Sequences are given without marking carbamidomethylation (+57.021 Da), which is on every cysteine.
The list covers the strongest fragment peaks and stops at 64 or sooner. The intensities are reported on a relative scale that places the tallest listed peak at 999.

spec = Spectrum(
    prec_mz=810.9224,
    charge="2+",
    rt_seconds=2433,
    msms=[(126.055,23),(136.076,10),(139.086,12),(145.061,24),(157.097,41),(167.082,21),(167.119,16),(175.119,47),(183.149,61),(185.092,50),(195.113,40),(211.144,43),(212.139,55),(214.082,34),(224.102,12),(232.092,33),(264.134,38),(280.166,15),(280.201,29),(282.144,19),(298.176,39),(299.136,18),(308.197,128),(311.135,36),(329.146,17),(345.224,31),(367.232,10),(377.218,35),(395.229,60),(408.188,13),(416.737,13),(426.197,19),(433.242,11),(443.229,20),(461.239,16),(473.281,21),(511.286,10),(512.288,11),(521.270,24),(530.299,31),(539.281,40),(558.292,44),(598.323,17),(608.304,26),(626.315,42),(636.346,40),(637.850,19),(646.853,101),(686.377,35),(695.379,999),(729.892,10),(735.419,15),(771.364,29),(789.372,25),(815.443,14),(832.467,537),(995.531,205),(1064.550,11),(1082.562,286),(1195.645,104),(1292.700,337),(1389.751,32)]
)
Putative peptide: SGSPPLSYPVYQGIR
Reliability: 99%
Modified residues: none | Calculated monoisotopic mass: 1619.8308 Da | Mass error: -0.3 ppm | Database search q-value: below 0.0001 | Source protein: Patatin-like phospholipase family protein (MXAN_4295, Q1D4F3) | Protein positions: 175-189 | Measured neutral mass: 1619.830 Da | Order taken from the database: S1-G2, G13-I14
Marked peaks: imm(Y) at 136.08; b2 at 145.06; SP-CO internal at 157.10; SP-H2O internal at 167.08; PP-CO internal at 167.12; y1 at 175.12; PL-CO internal at 183.15; SP internal at 185.09; PP internal at 195.11; PL internal at 211.14; b3-H2O at 214.08; b3 at 232.09; SPP-H2O internal at 264.13; PLS-H2O internal at 280.17; SPP internal at 282.14; PLS internal at 298.18; PPL internal at 308.20; b4-H2O at 311.14; b4 at 329.15; y3 at 345.22; SPPL internal at 395.23; b5-H2O at 408.19; y7 2+ at 416.74; b5 at 426.20; PLSY internal at 461.24; y4 at 473.28; a6 at 511.29; b6-H2O at 521.27; b6 at 539.28; PPLSY internal at 558.29; y10 2+ at 598.32; b7-H2O at 608.30; b7 at 626.32; y5 at 636.35; y11-H2O 2+ at 637.85; y11 2+ at 646.85; y12-H2O 2+ at 686.38; y12 2+ at 695.38; y13-H2O 2+ at 729.89; y6 at 735.42; b8-H2O at 771.36; b8 at 789.37; y7-NH3 at 815.44; y7 at 832.47; y8 at 995.53; y9-H2O at 1064.55; y9 at 1082.56; y10 at 1195.65; y11 at 1292.70; y12 at 1389.75

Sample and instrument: In terms of species, the sample is from Myxococcus xanthus DK 1622. Experimental condition: strain: DK1622 derivative. Digestion was done with trypsin. Measurements were performed with Q Exactive as the instrument.